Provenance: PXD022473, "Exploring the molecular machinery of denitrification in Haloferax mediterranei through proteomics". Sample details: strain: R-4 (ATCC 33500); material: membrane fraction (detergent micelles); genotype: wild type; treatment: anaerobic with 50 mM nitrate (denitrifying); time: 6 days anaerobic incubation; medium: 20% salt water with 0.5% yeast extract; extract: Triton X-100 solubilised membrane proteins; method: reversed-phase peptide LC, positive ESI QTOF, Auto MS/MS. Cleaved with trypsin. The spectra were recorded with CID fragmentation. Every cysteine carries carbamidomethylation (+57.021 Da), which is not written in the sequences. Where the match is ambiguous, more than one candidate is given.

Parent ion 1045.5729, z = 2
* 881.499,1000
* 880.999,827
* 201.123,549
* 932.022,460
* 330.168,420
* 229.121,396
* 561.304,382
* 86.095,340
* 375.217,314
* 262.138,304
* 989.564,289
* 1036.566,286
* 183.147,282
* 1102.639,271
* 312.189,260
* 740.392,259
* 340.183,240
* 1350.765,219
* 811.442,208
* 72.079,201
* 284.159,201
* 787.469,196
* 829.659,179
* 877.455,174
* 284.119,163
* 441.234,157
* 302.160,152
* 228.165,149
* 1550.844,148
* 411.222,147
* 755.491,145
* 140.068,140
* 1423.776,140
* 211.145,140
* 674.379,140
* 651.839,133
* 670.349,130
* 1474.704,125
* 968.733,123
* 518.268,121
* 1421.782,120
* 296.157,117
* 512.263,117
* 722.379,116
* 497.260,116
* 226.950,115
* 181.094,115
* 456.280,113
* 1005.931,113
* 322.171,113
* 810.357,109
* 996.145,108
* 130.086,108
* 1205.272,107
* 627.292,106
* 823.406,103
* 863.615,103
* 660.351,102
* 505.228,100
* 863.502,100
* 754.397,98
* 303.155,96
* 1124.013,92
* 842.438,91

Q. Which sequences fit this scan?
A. DLTPIEATFLTTLIWLDK
ID confidence: confident, 99%

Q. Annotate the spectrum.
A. [(262.138, "y2"), (375.217, "y3"), (561.304, "y4"), (674.379, "y5"), (787.469, "y6"), (989.564, "y8"), (1102.639, "y9"), (1350.765, "y11"), (1421.782, "y12"), (1550.844, "y13"), (880.999, "y15^2+"), (229.121, "b2"), (330.168, "b3"), (740.392, "b7"), (130.086, "y1-17"), (722.379, "b7-18"), (823.406, "b8-18"), (201.123, "a2"), (1036.566, "p-18^2+"), (183.147, "int. PI-28"), (211.145, "int. PI"), (312.189, "int. LTP"), (340.183, "int. PIE"), (411.222, "int. PIEA"), (441.234, "int. TPIE"), (86.095, "imm. L/I"), (881.499, "y15^2+ isotope")]

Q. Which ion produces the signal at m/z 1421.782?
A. m/z 1421.782 is identified as y12, representing the last 12 residues (ATFLTTLIWLDK), charge 1+.

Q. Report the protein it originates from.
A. Cytochrome B6 (petB, I3R2S4), residues 19 to 36.